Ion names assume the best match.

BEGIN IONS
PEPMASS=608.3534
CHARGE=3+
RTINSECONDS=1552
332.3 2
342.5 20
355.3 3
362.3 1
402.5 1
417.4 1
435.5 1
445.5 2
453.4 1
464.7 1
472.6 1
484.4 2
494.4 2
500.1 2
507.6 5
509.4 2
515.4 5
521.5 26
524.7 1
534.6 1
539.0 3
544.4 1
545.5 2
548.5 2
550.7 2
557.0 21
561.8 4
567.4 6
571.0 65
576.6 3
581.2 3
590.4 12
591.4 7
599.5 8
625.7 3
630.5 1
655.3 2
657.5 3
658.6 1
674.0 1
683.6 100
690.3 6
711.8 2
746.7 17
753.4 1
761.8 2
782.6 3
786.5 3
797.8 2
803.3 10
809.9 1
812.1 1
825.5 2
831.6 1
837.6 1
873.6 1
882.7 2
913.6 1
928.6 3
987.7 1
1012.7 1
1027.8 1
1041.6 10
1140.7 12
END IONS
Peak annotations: y6 (683.6) | b10^2 (571.0) | b9^2 (521.5) | y6^2 (342.5) | y13^2 (746.7) | b10 (1140.7) | b9 (1041.6) | y14^2 (803.3) | y12^2 (690.3) | y4 (515.4) | y11^2 (625.7) | b8 (928.6) | y7 (782.6) | b3 (332.3)
Sequences that fit:
* M(+15.99)ALIEPEKLVPALQVR (near certain, 99%)
Elemental formula: C82H143N21O23S
Monoisotopic mass: 1822.0386 Da
Share of listed intensity explained: 67%
Measured neutral mass: 1822.038 Da
Order not fixed by the main ion series: M1-A2, P6-K8, P11-A12, L13-R16

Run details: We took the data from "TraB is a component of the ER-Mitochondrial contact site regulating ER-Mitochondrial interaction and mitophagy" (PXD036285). Sample origin: Arabidopsis thaliana. Sample conditions: material: cell suspension culture; strain: PSB-D. The protease here was trypsin. Mass spectrometer used: LTQ Orbitrap Velos. The fragment scans are low resolution (about ±0.5 m/z).